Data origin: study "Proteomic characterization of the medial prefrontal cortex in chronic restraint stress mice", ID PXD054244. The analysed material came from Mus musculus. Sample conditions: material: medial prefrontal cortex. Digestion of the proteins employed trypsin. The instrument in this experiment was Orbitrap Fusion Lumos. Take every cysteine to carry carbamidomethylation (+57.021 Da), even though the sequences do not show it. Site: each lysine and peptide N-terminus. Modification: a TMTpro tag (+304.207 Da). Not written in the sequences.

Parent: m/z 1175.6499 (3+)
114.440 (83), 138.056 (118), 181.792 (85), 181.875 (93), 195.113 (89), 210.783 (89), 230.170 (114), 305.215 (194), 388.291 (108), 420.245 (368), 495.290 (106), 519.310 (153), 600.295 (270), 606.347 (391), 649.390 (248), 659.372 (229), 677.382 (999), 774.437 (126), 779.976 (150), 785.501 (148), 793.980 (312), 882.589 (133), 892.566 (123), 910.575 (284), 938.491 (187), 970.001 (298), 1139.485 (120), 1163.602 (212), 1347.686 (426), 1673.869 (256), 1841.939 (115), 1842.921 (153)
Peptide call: DVSAPPPVSKPPAPTQPSPQPQIPCPAR
P(correct): 90%
Calculated mass: 3523.9107 Da
Precursor mass error: +4.9 ppm
Source protein: Pyruvate dehydrogenase protein X component, mitochondrial (Pdhx, Q8BKZ9)
Protein's organism: Mus musculus
Fragment annotation:
y5	600.295
y8	938.491
y10	1163.602
y12	1347.686
y15	1673.869
y17	1841.939
y18^2+	970.001
b1	420.245
b2	519.310
b3	606.347
b4	677.382
b5	774.437
b10^2+	793.980
b4-H2O	659.372
a4	649.390
PP internal	195.113
PPPVSK internal	910.575
whole tag	305.215